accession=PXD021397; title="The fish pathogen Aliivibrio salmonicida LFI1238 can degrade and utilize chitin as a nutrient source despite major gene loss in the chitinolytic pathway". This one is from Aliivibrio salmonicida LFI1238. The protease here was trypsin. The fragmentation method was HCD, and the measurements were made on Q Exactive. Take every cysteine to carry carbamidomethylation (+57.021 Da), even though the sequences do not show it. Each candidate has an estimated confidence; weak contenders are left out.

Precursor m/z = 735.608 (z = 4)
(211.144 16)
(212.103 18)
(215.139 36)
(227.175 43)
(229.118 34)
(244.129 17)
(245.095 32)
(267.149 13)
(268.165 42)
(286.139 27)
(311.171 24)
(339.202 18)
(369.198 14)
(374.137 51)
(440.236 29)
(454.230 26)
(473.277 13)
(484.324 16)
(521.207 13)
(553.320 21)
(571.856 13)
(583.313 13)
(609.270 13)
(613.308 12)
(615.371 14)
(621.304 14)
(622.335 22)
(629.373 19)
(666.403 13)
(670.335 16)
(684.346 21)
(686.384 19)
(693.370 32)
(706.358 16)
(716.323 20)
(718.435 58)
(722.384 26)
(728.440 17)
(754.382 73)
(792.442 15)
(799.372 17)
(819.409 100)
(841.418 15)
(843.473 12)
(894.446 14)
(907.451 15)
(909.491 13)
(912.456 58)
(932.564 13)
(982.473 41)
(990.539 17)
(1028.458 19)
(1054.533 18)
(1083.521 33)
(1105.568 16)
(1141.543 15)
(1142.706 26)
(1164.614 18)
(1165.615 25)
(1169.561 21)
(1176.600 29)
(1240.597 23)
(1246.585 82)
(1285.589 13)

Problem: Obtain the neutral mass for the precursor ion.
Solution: Neutral mass: 2938.403 Da; formula: (m/z − 1.00728) × 4.

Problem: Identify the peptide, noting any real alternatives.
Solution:
  LDGASLHFAPM[Oxidation]EFPAVADFDVATAM[Oxidation]RK [99%]

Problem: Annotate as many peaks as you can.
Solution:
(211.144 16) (?)
(212.103 18) (?)
(215.139 36) (?)
(227.175 43) (?)
(229.118 34) (b(2))
(244.129 17) (internal ATA)
(245.095 32) (?)
(267.149 13) (?)
(268.165 42) (internal PAV)
(286.139 27) (b(3))
(311.171 24) (?)
(339.202 18) (internal PAVA)
(369.198 14) (?)
(374.137 51) (internal PM[Oxidation]E)
(440.236 29) (?)
(454.230 26) (internal PAVAD)
(473.277 13) (?)
(484.324 16) (?)
(521.207 13) (internal PM[Oxidation]EF)
(553.320 21) (?)
(571.856 13) (?)
(583.313 13) (?)
(609.270 13) (?)
(613.308 12) (?)
(615.371 14) (?)
(621.304 14) (?)
(622.335 22) (y(5))
(629.373 19) (y(6)-CH4SO)
(666.403 13) (?)
(670.335 16) (y(12)++)
(684.346 21) (?)
(686.384 19) (?)
(693.370 32) (y(6))
(706.358 16) (?)
(716.323 20) (?)
(718.435 58) (?)
(722.384 26) (y(14)-CH4SO++)
(728.440 17) (y(7)-CH4SO)
(754.382 73) (y(14)++)
(792.442 15) (y(7))
(799.372 17) (?)
(819.409 100) (y(15)-NH3++)
(841.418 15) (b(8))
(843.473 12) (y(8)-CH4SO)
(894.446 14) (b(9)-H2O)
(907.451 15) (?)
(909.491 13) (?)
(912.456 58) (b(9))
(932.564 13) (?)
(982.473 41) (?)
(990.539 17) (y(9)-CH4SO)
(1028.458 19) (?)
(1054.533 18) (y(9))
(1083.521 33) (?)
(1105.568 16) (y(10)-CH4SO)
(1141.543 15) (?)
(1142.706 26) (?)
(1164.614 18) (?)
(1165.615 25) (?)
(1169.561 21) (y(10))
(1176.600 29) (y(11)-CH4SO)
(1240.597 23) (y(11))
(1246.585 82) (?)
(1285.589 13) (b(12))

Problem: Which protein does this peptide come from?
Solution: Uridine phosphorylase (udp, B6ENM3), residues 115 to 141.

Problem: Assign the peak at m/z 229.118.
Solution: The signal at m/z 229.118 is annotated b(2): the first 2 residues (LD), charge 1+.

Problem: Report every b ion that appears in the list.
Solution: b2, b3, b8, b9 and b12.